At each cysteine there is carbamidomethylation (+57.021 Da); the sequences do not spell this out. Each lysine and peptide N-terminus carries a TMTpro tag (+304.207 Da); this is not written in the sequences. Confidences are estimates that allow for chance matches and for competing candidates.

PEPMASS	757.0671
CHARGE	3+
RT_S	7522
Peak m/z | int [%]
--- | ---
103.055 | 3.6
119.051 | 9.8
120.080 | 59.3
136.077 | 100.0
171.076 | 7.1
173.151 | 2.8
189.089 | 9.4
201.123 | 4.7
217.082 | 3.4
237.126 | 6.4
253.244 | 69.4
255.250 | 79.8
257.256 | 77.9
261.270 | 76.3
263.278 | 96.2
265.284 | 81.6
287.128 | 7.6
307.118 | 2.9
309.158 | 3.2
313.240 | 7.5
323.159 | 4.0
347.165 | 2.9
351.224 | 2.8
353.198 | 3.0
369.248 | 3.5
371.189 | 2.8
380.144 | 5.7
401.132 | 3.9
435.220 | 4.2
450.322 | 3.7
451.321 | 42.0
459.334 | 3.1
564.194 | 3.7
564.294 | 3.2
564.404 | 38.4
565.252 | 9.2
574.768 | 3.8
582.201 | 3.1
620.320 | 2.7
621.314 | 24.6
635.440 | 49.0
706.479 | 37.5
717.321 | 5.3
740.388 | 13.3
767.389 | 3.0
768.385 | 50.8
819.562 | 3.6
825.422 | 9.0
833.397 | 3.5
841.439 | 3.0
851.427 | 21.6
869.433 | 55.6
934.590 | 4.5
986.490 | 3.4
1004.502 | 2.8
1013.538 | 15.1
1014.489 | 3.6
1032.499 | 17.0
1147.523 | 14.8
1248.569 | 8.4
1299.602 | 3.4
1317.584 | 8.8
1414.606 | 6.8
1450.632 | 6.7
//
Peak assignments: immonium F at 120.080, immonium Y at 136.077, int(TS-H2O) at 171.076, int(TS) at 189.089, int(DT) at 217.082, int(LAAI) at 369.248, int(TYD) at 380.144, y1 at 451.321, b3 at 564.294, y2 at 564.404, b4 at 621.314, y3 at 635.440, y4 at 706.479, a5 at 740.388, b5 at 768.385, y5 at 819.562, a6 at 841.439, b6-H2O at 851.427, b6 at 869.433, y6 at 934.590, a7 at 1004.502, b7-H2O at 1014.489, b7 at 1032.499, b8 at 1147.523, b9 at 1248.569, b10-H2O at 1317.584, b11 at 1450.632
Leading candidate: SDGGFTYDTSDLAAIK, probability 0.99
Chemical formula: C88[13C]14H159N19[15N]4O34
Precursor mass error: +1.0 ppm
Intensity explained: 49%
Backbone bonds with an ion: 13 of 15
Measured neutral mass: 2268.179 Da
Stretches of unproven order: S1-G3

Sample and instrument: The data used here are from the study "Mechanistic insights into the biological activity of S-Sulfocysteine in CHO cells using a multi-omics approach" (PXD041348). This sample is of Cricetulus griseus origin. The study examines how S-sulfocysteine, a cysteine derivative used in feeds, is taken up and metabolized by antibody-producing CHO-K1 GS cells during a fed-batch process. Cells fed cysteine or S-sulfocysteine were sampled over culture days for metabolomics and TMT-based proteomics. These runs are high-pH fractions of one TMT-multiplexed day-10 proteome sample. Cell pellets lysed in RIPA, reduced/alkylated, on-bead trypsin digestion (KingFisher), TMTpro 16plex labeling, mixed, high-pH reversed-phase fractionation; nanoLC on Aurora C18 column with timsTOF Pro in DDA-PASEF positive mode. Sample details: run type: fraction series; strain: CHO-K1 GS; material: cells; extract: tryptic peptides, high pH reversed-phase fraction; fraction: fraction 2. Proteins were cut into peptides with trypsin. The instrument used was timsTOF Pro.